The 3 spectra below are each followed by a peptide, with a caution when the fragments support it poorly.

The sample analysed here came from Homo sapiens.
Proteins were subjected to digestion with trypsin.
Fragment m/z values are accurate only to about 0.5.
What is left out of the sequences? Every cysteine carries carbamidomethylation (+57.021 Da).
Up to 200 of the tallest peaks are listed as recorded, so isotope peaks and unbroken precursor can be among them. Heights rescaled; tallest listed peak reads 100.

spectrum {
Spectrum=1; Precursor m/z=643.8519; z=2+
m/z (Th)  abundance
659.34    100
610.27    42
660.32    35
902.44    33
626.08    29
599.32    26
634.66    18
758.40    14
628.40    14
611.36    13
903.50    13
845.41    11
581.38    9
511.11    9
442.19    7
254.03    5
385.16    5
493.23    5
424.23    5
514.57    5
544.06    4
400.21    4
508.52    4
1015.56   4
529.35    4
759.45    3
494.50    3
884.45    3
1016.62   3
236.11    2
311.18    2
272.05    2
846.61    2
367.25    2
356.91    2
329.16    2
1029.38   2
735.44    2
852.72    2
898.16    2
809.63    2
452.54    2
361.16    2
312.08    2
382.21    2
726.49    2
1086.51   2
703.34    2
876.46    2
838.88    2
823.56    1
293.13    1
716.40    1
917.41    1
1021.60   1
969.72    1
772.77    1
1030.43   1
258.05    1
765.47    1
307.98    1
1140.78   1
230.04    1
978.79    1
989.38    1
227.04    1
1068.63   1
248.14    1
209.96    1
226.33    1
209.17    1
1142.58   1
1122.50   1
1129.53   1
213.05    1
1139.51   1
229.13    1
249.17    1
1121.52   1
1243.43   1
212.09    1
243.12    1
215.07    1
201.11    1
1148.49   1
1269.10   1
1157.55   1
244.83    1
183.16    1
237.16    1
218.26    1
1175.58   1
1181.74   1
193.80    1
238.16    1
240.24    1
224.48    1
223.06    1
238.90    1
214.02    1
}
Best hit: [+42.0106]-GTALGSVPGGSITK, probability 0.80 or none of these, probability 0.20
Fragment matches: y7 (659.34), y8 (758.40), y9 (845.41), y10 (902.44), y11 (1015.56), y11++ (508.52), b3 (272.05), b4 (385.16), b5 (442.19), b6 (529.35), b7 (628.40), y10-H2O (884.45), b3-H2O (254.03), b4-H2O (367.25), b5-H2O (424.23), b6-H2O (511.11), b7-H2O (610.27), prec-H2O++ (634.66), b7-H2O isotope (611.36), y7 isotope (660.32), y8 isotope (759.45), y10 isotope (903.50), y11 isotope (1016.62)

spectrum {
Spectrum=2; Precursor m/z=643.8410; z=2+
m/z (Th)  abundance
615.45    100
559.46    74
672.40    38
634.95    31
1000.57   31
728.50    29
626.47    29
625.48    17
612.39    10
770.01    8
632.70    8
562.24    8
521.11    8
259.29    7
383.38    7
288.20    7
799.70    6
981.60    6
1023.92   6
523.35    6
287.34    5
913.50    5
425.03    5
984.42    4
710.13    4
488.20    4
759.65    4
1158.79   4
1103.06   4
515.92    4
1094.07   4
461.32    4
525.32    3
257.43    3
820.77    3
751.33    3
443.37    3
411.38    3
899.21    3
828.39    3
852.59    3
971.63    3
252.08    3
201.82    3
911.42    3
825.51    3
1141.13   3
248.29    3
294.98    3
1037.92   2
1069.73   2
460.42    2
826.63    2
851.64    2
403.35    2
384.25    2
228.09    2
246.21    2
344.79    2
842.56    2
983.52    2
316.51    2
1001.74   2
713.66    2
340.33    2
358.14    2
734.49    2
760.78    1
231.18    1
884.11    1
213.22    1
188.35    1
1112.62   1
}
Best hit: [+26.0157]-IFSNALPDDLR, probability 0.90
Precursor mass error: +0.6 ppm | Source protein: Nuclear receptor-binding protein 2 (NRBP2, Q9NSY0) | Residues whose order the peaks leave open: I1-F2, N4-A5, P7-D8
Fragment matches: y2 (288.20), y3 (403.35), y5 (615.45), y6 (728.50), y8 (913.50), y9 (1000.57), b2 (287.34), b5 (559.46), b6 (672.40), b10 (1112.62), b9-H2O (981.60), a2 (259.29), a4 (460.42), a9 (971.63), prec-H2O++ (634.95), y9 isotope (1001.74)

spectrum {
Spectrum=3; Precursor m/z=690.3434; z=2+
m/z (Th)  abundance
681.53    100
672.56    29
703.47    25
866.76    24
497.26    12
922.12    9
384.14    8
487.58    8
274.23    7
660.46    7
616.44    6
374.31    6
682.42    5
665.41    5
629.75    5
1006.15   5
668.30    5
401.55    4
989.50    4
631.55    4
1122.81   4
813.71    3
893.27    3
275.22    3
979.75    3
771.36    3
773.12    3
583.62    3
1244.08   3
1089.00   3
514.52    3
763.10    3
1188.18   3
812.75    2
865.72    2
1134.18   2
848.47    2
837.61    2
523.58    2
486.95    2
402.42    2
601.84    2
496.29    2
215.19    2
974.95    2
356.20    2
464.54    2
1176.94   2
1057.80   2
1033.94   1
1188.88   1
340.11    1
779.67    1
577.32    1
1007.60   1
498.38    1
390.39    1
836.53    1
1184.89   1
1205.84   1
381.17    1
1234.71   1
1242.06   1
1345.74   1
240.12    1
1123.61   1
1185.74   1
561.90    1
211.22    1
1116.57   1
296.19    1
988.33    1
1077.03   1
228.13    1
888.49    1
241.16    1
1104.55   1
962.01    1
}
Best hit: QEE[+14.0157]LYSELQAR, probability 0.65 or QE[+14.0157]ELYSELQAR, probability 0.25
These differ only in where the modification sits.
Source protein: Plectin (PLEC, Q15149)
Fragment matches, taking the likeliest candidate: y3 (374.31), y4 (487.58), y5 (616.44), y6 (703.47), y7 (866.76), y8 (979.75), y9 (1122.81), b3 (401.55), b4 (514.52), y7-H2O (848.47), b3-NH3 (384.14), b4-NH3 (497.26), b5-NH3 (660.46), b8-NH3 (989.50), prec-H2O++ (681.53), b4-NH3 isotope (498.38), y9 isotope (1123.61)